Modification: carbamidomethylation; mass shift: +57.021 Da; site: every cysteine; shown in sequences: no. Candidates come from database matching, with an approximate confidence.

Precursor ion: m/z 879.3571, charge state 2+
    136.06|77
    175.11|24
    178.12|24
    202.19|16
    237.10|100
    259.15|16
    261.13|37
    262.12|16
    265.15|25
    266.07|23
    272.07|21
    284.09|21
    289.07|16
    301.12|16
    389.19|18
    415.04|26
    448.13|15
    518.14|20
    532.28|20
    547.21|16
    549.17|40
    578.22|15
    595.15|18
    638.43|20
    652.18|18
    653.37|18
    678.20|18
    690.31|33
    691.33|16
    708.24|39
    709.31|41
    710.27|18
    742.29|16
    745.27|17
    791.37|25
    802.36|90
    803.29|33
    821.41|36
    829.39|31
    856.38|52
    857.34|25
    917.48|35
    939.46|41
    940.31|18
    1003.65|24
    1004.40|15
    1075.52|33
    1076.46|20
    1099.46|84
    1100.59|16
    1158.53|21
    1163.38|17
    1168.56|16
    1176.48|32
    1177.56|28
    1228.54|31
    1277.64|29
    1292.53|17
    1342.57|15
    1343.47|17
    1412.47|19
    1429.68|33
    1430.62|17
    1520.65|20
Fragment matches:
y1: 175.11
y2: 289.07
y4: 549.17
y5: 709.31
y6: 856.38
y7: 1003.65
y8: 1163.38
y9: 1292.53
b2: 265.15
b5: 595.15
y2-NH3: 272.07
y4-NH3: 532.28
b4-H2O: 448.13
b5-NH3: 578.22
a2: 237.10
imm(Y): 136.06
y5 13C: 710.27
y6 13C: 857.34
Best candidate: TYSNECM[Oxidation]FCFLNR (0.85); else TYSNECMYCFLNR (0.10)
PTMs: oxidation on M7
Precursor mass error: -0.6 ppm
Share of listed intensity explained: 32%
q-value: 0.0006
Measured neutral mass: 1756.700 Da

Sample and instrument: Cleavage enzyme: trypsin. Ion dissociation was performed by HCD. The fragment scans are low resolution (about ±0.5 m/z).